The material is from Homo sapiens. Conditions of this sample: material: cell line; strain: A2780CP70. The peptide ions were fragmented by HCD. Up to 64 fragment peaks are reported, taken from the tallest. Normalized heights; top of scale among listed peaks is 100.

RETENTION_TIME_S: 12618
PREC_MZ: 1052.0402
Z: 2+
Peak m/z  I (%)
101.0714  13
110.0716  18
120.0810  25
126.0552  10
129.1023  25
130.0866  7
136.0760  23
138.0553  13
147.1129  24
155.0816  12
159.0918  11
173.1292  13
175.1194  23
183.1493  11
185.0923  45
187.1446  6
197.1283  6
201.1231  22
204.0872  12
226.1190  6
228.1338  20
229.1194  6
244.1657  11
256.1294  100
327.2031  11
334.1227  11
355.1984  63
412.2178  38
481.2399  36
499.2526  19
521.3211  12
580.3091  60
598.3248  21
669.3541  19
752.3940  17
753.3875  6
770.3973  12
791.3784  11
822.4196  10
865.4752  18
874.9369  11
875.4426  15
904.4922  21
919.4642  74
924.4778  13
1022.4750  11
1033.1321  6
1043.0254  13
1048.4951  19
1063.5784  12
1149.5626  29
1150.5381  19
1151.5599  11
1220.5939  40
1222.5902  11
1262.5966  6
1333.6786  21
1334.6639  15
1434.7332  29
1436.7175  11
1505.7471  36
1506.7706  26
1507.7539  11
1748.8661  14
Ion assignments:
immonium F 120.0810
y1-18 129.1023
y1-17 130.0866
y1 147.1129
int PG 155.0816
b2 185.0923
a3 228.1338
b3 256.1294
a4 327.2031
b4 355.1984
b5 412.2178
b6-18 481.2399
b6 499.2526
y4 521.3211
b7-18 580.3091
b7 598.3248
b8 669.3541
b9-18 752.3940
y14^2 753.3875
b9 770.3973
y7 822.4196
b10-18 865.4752
y17^2 874.9369
y17^2 13C 875.4426
y8 919.4642
y18^2 924.4778
precursor-18^2 1043.0254
y9 1048.4951
y10 1149.5626
y11 1220.5939
y12 1333.6786
y13 1434.7332
y14 1505.7471
y17 1748.8661
ID: [Acetyl]-AAAVGSVATLATEPGEDAFRK
How sure: very strong, 99%
PTMs: acetylation on the N-terminus
Molecular formula: C91H147N25O32
Calculated monoisotopic mass: 2102.0644 Da
Mass error: +0.7 ppm
Intensity explained: 70%
Bond coverage: 15 of 20
Taxon: Homo sapiens
Measured neutral mass: 2102.066 Da
Stretches of unproven order: A1-A2, G15-D17, A18-R20